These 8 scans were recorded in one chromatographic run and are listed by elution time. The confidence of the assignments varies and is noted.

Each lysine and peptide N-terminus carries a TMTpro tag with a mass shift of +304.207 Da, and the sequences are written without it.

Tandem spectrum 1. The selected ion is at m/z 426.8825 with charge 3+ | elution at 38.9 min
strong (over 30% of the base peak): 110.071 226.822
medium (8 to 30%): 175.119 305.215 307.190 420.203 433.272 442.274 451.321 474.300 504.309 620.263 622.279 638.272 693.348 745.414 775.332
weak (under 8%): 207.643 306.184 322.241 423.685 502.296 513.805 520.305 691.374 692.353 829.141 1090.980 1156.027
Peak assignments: [(110.071, "imm. H"), (175.119, "y1"), (305.215, "tag ion"), (420.203, "y3"), (423.685, "y6++"), (433.272, "b1"), (504.309, "b2"), (620.263, "y4-H2O"), (638.272, "y4"), (775.332, "y5")]
Rank 1: QAHW[Dioxidation]NMR - high
Modifications: dioxidation on W4
Theoretical neutral mass: 1277.6260 Da

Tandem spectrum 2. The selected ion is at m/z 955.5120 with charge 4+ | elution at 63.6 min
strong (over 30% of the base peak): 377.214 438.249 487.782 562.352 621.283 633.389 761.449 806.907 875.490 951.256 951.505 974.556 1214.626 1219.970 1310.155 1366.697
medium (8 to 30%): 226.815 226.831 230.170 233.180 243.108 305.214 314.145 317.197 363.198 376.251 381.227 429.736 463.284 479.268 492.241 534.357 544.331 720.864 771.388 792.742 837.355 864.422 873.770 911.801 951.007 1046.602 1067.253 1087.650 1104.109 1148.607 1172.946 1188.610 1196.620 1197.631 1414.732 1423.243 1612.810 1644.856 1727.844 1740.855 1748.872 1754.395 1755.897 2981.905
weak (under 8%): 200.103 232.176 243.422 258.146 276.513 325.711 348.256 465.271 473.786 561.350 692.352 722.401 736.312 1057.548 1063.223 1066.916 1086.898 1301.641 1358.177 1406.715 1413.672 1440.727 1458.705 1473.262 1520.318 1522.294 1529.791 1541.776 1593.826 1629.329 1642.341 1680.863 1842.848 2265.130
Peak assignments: [(200.103, "int. AQ"), (243.108, "int. QN"), (258.146, "int. SVA"), (305.214, "tag ion"), (314.145, "int. AQN"), (348.256, "a1"), (376.251, "b1"), (377.214, "y3"), (463.284, "b2"), (492.241, "y4"), (534.357, "a3"), (562.352, "b3"), (621.283, "y5"), (633.389, "b4"), (692.352, "y9++"), (720.864, "y10++"), (736.312, "y6"), (761.449, "b5"), (771.388, "y11++"), (792.742, "y16+++"), (806.907, "y12++"), (837.355, "y7"), (864.422, "y13++"), (873.770, "y18+++"), (875.490, "b6"), (951.007, "p-H2O++++"), (951.256, "p-NH3++++"), (951.505, "p-NH3++++ iso1"), (974.556, "b7"), (1046.602, "b14++"), (1066.916, "b22+++"), (1067.253, "b22+++ iso1"), (1087.650, "b8"), (1104.109, "b15++"), (1148.607, "y26+++"), (1188.610, "y16++"), (1301.641, "y18-NH3++"), (1310.155, "y18++"), (1358.177, "y19-NH3++"), (1366.697, "y19++"), (1414.732, "y20-NH3++"), (1423.243, "y20++"), (1440.727, "y10"), (1529.791, "y22++"), (1541.776, "y11"), (1593.826, "y23++"), (1612.810, "y12"), (1629.329, "y24++"), (1727.844, "y13"), (1842.848, "y14")]
Rank 1: ASVAQNVILNETKDDATGNKTDEDSTR[Methyl] - low / ASVAQNVILNETKDDATGNKTDED[Methyl]STR - very low / ASVAQNVILNETKDDATGNKTDE[Methyl]DSTR - very low
These differ only in where the modification sits.
Protein: Major outer membrane protein (Bd0427, Q6MQN4)
Protein positions: 286-312

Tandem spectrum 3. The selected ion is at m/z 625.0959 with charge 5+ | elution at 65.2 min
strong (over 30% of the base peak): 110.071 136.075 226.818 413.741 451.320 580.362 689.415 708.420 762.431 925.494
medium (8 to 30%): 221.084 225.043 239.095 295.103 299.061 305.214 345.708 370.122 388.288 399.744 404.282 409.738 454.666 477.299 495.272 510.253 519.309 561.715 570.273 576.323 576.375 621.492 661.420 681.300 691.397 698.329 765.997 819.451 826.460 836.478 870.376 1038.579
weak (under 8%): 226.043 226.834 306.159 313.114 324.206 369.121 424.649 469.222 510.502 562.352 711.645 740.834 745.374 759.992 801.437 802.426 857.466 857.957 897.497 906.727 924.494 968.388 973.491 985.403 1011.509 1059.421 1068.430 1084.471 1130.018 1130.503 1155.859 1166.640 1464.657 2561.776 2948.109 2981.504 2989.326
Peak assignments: [(110.071, "imm. H"), (136.075, "imm. Y"), (305.214, "tag ion"), (306.159, "y2"), (404.282, "b1"), (413.741, "b5++"), (469.222, "y3"), (495.272, "b6++"), (519.309, "b2"), (570.273, "y4"), (621.492, "p-H2O^5"), (661.420, "a4"), (681.300, "y5-NH3"), (689.415, "b4"), (698.329, "y5"), (711.645, "y15+++"), (762.431, "int. KDVD"), (765.997, "y16+++"), (870.376, "y7"), (906.727, "y20+++"), (985.403, "y8"), (1084.471, "y9")]
Rank 1: VDGLHYFSDNKDVDGDQTYMR + a calcium ion in place of two protons (+37.947 Da) (site open) - high

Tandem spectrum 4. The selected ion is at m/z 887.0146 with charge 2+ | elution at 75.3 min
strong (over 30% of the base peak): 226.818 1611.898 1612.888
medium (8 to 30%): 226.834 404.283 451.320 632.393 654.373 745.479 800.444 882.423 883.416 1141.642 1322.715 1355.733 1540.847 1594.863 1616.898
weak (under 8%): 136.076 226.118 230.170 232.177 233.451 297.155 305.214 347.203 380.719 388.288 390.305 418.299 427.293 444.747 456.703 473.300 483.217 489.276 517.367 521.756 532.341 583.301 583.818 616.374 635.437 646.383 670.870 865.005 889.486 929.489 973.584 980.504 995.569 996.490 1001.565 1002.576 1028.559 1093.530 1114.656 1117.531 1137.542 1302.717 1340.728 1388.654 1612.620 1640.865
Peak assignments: [(305.214, "tag ion"), (390.305, "a1"), (418.299, "b1"), (451.320, "y1"), (517.367, "b2"), (632.393, "b3"), (745.479, "b4"), (800.444, "y4"), (929.489, "y5"), (973.584, "b6"), (1028.559, "y6"), (1141.642, "y7"), (1322.715, "b9"), (1355.733, "y9")]
Rank 1: LVDIVEPTEK with a sodium ion in place of a proton (+21.982 Da); the site is not settled - high

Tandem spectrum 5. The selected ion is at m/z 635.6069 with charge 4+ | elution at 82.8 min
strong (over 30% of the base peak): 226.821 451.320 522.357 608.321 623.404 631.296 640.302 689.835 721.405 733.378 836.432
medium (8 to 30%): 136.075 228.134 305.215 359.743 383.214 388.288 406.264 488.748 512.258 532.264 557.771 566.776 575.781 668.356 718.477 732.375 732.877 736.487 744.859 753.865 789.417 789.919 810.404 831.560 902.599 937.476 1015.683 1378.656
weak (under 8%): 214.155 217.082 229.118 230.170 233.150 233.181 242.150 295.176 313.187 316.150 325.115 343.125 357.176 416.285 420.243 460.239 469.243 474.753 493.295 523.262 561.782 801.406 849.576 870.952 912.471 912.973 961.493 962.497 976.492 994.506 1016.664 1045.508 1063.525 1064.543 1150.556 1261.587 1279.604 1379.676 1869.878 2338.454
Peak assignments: [(214.155, "int. QI-CO"), (217.082, "int. DT"), (228.134, "int. VQ"), (229.118, "int. DL"), (242.150, "int. QI"), (305.215, "tag ion"), (313.187, "int. QIA"), (316.150, "int. SDL"), (343.125, "int. DTGS[Dehydrated]"), (357.176, "int. EVQ"), (359.743, "y4-H2O++"), (406.264, "b1"), (416.285, "y5-H2O++"), (451.320, "y1"), (493.295, "b2"), (522.357, "y2"), (608.321, "b3"), (623.404, "y3"), (718.477, "y4-H2O"), (721.405, "b4"), (736.487, "y4"), (831.560, "y5-H2O"), (836.432, "b5"), (849.576, "y5"), (902.599, "y6-H2O"), (937.476, "b6"), (976.492, "b7-H2O"), (994.506, "b7"), (1015.683, "y7-H2O"), (1016.664, "y7-NH3"), (1045.508, "b8-H2O"), (1063.525, "b8"), (1150.556, "b9"), (1261.587, "b10-H2O"), (1279.604, "b10"), (1378.656, "b11")]
Rank 1: TSDLDTGS[Dehydrated]SEVQIALLTAK - moderate / TSDLDT[Dehydrated]GSSEVQIALLTAK - very low
These differ only in where the modification sits.
Protein: Small ribosomal subunit protein uS15 (rpsO, Q6MMS3)
Protein positions: 17-35

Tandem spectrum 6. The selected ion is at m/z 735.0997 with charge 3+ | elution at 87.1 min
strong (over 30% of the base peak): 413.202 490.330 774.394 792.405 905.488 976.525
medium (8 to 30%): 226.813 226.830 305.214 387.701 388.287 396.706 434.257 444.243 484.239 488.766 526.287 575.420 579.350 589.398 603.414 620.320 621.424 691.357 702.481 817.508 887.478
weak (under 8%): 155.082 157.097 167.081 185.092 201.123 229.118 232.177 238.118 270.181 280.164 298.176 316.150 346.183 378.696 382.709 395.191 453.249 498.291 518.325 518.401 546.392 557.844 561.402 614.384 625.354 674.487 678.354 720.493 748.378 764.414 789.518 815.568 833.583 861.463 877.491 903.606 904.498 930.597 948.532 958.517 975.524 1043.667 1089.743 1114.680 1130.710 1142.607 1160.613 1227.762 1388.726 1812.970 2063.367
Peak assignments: no ion series assigned
Rank 1: not identified

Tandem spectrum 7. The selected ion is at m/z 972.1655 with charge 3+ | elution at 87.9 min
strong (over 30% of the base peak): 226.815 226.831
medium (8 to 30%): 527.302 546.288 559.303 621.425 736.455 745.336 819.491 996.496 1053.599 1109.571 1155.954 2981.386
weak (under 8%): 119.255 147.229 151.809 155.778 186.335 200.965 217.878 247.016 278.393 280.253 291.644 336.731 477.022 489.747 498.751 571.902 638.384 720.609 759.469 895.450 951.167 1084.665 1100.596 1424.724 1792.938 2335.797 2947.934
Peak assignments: [(621.425, "y3"), (736.455, "y4"), (895.450, "b5"), (996.496, "b6"), (1109.571, "b7"), (1424.724, "b10")]
Rank 1: AQEFDTILSDIEM[Oxidation]PHMN[Deamidated]GLK - moderate

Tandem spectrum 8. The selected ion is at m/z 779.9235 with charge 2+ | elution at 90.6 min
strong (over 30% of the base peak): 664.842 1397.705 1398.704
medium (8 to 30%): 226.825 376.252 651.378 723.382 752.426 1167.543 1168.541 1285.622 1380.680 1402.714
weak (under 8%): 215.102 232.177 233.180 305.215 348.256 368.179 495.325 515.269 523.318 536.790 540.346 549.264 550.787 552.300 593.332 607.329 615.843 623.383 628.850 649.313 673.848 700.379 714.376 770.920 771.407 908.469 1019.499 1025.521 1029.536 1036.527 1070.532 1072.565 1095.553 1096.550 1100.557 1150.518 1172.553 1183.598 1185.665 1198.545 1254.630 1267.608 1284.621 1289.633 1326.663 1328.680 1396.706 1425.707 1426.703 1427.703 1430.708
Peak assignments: [(305.215, "tag ion"), (348.256, "a1"), (368.179, "y3"), (376.252, "b1"), (495.325, "a2"), (523.318, "b2"), (552.300, "y5"), (623.383, "a3"), (649.313, "y6-NH3"), (651.378, "b3"), (770.920, "p-H2O++"), (771.407, "p-NH3++"), (908.469, "y8"), (1019.499, "y9-NH3"), (1036.527, "y9"), (1183.598, "y10"), (1328.680, "b9")]
Rank 1: AFQELNAIDVL plus a sodium ion in place of a proton (+21.982 Da), site not determined - low

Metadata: The proteins were cleaved with trypsin. The measurements were made on Orbitrap Fusion Lumos.